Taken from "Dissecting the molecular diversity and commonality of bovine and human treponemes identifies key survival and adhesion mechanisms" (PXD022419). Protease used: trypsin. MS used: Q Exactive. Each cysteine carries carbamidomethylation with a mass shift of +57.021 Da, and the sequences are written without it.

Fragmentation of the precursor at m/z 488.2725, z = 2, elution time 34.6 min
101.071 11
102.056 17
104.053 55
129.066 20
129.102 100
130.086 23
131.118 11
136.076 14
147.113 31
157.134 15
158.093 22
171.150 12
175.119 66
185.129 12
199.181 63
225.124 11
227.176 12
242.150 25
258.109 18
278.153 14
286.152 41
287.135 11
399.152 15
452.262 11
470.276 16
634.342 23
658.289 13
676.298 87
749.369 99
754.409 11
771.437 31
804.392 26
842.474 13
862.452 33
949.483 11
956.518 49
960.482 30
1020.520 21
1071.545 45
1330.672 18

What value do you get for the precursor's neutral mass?
A neutral mass of 974.530 Da follows from (m/z − 1.00728) × 2.

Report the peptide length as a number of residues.
The peptide has 9 residues.

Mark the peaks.
imm. E 102.06
y1-H2O 129.10
y1-NH3 130.09
y1 147.11
a2 199.18
b2 227.18
y6 634.34
y7 749.37
y8 862.45

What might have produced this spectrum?
LLDGESTLK, 0.99
Probably co-isolated: MGAELGVKPGDEMK, charge 3, m/z 487.91; its peaks: y2 278.15, y6 676.30, y7 804.39, y9 960.48, y13 1330.67